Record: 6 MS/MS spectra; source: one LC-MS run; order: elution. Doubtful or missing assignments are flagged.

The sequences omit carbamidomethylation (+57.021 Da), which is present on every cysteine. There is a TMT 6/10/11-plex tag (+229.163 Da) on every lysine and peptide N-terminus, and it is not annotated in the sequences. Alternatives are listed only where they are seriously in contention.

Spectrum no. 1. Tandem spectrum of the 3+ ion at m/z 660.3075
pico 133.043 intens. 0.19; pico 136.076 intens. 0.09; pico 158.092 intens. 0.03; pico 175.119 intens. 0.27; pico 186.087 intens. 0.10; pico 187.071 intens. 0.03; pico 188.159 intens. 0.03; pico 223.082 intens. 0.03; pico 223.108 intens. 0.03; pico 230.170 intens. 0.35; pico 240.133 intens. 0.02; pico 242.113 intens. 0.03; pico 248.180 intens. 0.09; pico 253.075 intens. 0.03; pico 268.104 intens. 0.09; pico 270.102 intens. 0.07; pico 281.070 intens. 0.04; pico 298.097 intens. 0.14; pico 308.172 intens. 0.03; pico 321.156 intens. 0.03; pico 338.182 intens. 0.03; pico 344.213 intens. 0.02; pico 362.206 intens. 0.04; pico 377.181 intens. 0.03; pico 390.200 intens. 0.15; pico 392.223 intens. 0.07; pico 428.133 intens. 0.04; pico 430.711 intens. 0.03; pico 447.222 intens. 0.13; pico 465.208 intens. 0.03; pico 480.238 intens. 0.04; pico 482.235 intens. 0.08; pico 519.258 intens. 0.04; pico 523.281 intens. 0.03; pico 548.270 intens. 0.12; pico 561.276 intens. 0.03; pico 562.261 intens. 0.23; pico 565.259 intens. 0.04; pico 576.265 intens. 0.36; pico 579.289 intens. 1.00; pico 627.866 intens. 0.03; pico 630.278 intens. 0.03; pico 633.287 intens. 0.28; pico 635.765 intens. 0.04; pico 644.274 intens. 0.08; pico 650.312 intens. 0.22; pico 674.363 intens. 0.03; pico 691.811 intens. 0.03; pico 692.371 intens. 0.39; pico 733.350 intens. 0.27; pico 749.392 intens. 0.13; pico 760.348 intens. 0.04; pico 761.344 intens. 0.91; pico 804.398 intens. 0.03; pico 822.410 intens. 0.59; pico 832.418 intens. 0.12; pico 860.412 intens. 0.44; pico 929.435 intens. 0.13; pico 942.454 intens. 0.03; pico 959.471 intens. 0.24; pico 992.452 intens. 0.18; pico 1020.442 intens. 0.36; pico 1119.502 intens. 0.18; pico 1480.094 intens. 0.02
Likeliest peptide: no peptide assigned

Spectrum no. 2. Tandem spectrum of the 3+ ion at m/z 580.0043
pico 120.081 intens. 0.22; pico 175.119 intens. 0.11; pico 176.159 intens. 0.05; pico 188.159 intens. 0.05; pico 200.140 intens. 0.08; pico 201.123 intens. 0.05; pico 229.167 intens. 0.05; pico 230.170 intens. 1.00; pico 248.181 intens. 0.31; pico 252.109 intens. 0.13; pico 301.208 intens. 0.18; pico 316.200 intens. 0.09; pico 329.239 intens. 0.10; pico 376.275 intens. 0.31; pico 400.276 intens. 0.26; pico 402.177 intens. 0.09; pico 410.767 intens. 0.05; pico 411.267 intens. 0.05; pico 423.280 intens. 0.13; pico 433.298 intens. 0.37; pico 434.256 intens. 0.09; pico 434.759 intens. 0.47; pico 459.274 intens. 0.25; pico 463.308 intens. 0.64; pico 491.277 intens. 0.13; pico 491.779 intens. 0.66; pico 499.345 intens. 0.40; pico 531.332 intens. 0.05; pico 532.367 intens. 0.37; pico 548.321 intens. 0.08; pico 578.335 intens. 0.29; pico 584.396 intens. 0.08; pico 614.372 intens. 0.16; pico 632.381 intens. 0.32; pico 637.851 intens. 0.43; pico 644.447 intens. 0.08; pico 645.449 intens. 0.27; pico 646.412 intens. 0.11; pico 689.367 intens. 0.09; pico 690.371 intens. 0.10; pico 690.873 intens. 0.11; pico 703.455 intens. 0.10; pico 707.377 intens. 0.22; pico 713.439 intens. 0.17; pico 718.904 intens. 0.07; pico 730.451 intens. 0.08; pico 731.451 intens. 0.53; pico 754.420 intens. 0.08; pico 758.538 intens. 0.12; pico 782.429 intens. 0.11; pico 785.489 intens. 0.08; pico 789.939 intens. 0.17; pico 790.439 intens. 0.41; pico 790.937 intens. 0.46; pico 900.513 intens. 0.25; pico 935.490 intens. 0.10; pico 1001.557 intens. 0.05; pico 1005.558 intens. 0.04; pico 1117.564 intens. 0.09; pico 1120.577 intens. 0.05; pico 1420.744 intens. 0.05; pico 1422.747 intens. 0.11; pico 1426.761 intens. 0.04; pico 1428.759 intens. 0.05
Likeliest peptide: AVVFRDIEDSK isolated at M+1
Confidence: 0.99
Marked peaks: cleaved tag (230.170), y2 (463.308), b9++ (637.851), b3 (499.345), y1 (376.275), y3 (578.335), b2 (400.276), b6-NH3 (900.513), b6++ (459.274), y4 (707.377), immonium F (120.081), b1 (301.208), b4 (646.412), y4-H2O M+1 (690.371), y6 (935.490), y4-H2O (689.367), b5-NH3 (785.489), y10++ (718.904)

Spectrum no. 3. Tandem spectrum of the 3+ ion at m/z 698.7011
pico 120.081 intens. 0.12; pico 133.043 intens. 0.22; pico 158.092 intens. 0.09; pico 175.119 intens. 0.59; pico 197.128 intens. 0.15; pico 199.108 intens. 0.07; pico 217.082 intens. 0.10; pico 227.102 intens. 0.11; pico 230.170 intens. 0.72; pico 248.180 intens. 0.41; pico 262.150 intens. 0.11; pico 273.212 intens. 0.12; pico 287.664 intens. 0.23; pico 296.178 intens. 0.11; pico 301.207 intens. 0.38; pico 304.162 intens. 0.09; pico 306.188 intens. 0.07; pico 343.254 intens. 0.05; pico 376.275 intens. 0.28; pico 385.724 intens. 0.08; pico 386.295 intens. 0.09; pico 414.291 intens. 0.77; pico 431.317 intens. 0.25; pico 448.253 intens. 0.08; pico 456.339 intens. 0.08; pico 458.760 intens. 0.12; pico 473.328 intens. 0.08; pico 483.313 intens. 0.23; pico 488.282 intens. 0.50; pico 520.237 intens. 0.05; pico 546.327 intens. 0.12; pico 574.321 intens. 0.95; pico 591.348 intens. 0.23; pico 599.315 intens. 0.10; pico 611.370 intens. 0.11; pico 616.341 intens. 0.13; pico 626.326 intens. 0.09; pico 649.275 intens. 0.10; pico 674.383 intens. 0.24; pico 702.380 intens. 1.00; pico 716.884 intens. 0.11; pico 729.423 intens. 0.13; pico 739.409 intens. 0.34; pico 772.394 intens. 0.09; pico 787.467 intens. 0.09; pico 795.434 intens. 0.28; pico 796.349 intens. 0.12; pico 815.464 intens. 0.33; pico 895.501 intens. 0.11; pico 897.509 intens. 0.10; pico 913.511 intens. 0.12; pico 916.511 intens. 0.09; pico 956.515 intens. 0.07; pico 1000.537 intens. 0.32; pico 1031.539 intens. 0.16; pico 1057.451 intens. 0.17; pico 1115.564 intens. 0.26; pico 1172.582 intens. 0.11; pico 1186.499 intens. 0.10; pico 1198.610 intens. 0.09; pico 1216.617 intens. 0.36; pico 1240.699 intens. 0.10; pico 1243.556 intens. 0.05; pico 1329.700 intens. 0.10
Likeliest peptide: ALCRITDGTM[Oxidation]LQAIER isolated at M+1
Confidence: 0.90
Marked peaks: b3 (574.321), b2 (414.291), cleaved tag (230.170), y1 (175.119), y4 (488.282), b1 (301.207), immonium C(cam) (133.043), y6 (729.423), y5 (616.341), a3 (546.327), a1 (273.212), y8-CH4SO (913.511), y5-NH3 (599.315), y2 (304.162), y1-NH3 (158.092), a2 (386.295)

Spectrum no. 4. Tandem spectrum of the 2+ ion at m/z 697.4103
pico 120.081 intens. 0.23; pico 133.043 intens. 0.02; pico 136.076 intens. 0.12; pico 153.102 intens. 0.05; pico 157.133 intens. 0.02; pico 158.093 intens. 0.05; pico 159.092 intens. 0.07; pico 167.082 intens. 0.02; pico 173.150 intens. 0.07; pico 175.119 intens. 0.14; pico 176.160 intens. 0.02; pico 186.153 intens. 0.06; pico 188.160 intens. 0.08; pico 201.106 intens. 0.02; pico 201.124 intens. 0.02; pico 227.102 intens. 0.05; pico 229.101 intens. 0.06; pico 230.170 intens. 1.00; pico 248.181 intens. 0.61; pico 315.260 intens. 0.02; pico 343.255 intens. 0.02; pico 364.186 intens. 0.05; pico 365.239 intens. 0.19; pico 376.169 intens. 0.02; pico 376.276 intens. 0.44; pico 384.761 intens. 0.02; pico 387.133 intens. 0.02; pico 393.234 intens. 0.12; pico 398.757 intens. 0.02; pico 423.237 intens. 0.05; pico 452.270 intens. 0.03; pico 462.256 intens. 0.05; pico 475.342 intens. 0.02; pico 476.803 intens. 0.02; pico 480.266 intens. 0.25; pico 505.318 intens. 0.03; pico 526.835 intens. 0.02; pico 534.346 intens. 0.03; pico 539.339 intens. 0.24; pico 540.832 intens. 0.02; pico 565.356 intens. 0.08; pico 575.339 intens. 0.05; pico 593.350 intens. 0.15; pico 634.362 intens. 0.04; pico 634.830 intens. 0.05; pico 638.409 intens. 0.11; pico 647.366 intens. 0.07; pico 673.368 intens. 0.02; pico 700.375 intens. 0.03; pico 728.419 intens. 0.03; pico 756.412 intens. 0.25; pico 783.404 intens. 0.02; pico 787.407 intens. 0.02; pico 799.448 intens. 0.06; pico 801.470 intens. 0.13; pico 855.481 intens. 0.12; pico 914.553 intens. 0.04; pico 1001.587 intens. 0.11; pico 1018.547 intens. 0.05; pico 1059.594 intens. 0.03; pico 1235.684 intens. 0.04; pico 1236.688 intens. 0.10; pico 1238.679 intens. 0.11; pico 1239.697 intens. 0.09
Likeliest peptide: YSIYVYK
Confidence: 0.99
Marked peaks: cleaved tag (230.170), y1 (376.276), b4 (756.412), b2 (480.266), y2 (539.339), a1 (365.239), b3 (593.350), y4 (801.470), b5 (855.481), immonium Y (136.076), b1 (393.234), y6 (1001.587), y3 (638.409), a3 (565.356), b6 (1018.547), internal SIY (364.186), b3-H2O (575.339), b2-H2O (462.256), y5 (914.553), a2 (452.270), a4 (728.419), internal SI (201.124)

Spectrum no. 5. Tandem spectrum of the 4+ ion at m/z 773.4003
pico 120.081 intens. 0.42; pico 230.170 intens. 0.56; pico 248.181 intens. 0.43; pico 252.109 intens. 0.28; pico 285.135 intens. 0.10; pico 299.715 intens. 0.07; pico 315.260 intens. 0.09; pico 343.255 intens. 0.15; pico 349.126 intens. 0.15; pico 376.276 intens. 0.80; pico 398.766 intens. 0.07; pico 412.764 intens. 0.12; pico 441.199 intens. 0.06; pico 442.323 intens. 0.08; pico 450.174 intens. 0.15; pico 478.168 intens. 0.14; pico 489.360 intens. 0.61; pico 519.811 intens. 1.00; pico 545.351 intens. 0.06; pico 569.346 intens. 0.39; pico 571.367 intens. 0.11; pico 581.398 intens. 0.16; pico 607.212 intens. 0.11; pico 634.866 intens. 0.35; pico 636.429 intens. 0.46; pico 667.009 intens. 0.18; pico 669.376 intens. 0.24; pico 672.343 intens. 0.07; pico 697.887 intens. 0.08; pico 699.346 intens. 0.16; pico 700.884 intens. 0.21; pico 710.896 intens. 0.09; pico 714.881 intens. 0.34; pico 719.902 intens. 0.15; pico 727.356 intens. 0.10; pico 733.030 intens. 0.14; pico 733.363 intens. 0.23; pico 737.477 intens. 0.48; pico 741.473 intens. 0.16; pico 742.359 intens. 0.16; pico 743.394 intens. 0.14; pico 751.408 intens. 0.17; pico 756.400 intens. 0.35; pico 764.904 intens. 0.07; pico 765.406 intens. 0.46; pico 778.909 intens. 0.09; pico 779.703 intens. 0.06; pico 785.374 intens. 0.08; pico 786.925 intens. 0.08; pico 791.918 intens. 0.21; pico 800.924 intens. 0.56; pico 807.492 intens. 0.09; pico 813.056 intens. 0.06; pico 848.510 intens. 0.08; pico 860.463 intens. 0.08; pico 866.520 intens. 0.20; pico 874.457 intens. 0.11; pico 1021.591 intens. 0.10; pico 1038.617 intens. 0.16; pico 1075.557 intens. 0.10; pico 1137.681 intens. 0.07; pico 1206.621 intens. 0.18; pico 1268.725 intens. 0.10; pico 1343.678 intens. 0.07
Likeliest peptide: LVRPEVDVMCTAFHD[Dehydrated]NEETFLK
Confidence: 0.60
Other contenders: LVRPEVDVMCTAFHDNE[Dehydrated]ETFLK (0.25)
Marked peaks (best match): b7++ (519.811), y1 (376.276), y2 (489.360), b12++ (800.924), cleaved tag (230.170), y4 (737.477), b11++ (765.406), y3 (636.429), immonium F (120.081), b8++ (569.346), b11-H2O++ (756.400), b9++ (634.866), b10++ (714.881), b12-H2O++ (791.918), y5 (866.520), y8 (1206.621), b16+++ (699.346), b7 (1038.617), b3-NH3 (581.398), b17+++ (742.359), b1 (343.255), internal HD[Dehydrated]N (349.126), internal HD[Dehydrated]NE (478.168), b5++ (412.764), b13++ (874.457), internal FH (285.135), b7-NH3 (1021.591), b9 (1268.725), b5-NH3 (807.492), a1 (315.260), b18+++ (785.374), b2 (442.323), y5-H2O (848.510), b8 (1137.681), y9++ (672.343), y9 (1343.678), b3++ (299.715), internal PEVD (441.199)

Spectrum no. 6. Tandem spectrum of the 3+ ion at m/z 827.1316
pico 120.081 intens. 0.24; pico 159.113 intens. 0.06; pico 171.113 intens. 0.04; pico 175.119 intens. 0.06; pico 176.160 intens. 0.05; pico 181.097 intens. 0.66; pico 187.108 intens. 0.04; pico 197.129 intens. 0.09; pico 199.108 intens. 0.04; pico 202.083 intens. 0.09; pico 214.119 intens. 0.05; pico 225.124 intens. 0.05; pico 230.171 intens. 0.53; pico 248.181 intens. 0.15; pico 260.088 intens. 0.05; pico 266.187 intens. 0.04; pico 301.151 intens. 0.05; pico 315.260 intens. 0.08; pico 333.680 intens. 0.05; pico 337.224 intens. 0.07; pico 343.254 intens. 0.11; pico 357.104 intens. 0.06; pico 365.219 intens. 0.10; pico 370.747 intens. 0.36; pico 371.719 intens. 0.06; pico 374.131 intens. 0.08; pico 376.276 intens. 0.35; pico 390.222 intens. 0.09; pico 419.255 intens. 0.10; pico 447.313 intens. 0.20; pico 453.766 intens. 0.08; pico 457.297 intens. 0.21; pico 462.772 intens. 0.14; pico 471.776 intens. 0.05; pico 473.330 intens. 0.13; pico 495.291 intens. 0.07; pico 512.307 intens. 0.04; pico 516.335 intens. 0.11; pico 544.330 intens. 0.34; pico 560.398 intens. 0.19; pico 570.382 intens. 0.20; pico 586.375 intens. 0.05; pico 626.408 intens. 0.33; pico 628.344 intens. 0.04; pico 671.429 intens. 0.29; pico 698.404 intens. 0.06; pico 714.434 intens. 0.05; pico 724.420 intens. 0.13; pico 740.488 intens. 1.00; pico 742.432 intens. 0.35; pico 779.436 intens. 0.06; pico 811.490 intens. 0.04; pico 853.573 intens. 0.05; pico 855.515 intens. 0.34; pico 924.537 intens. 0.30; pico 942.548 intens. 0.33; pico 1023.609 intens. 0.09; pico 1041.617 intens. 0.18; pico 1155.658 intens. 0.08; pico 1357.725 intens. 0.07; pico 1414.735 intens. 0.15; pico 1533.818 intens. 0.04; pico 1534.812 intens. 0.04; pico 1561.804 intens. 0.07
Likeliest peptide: LNSPTLSVNSDGFIPM[Oxidation]LAK isolated at M+1
Confidence: 0.85
Other contenders: LNSPTLSVNSDGFIP[Oxidation]MLAK isolated at M+1 (0.10)
Marked peaks (best match): y5-CH4SO (740.488), internal PT-H2O (181.097), cleaved tag (230.171), b5 (742.432), y1 (376.276), b6 (855.515), b3 (544.330), b7 (942.548), b7-H2O (924.537), immonium F (120.081), b2 (457.297), y2 (447.313), y3 (560.398), b8 (1041.617), b12 (1414.735), b5-H2O (724.420), b1 (343.254), a3 (516.335), internal NS (202.083), b8-H2O (1023.609), a1 (315.260), b9 (1155.658), internal NSDG (374.131), b11 (1357.725), b13 (1561.804), internal SV-CO (159.113), internal VN (214.119), internal SDG (260.088), internal SVN (301.151), y6-CH4SO (853.573), a5 (714.434), a13 M+1 (1534.812), internal PT-CO (171.113), a13 (1533.818), internal PT (199.108), internal SV (187.108)

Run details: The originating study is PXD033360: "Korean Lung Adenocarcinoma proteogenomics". Sample origin: Homo sapiens. Experimental condition: material: lung tissue; clinical group: never-smoker lung adenocarcinoma without EGFR or ALK alteration; extract: tryptic peptides, high-pH reversed-phase fraction, global proteome; fraction: 22. Protein digestion was performed with trypsin. Recorded with HCD fragmentation (instrument: Q Exactive).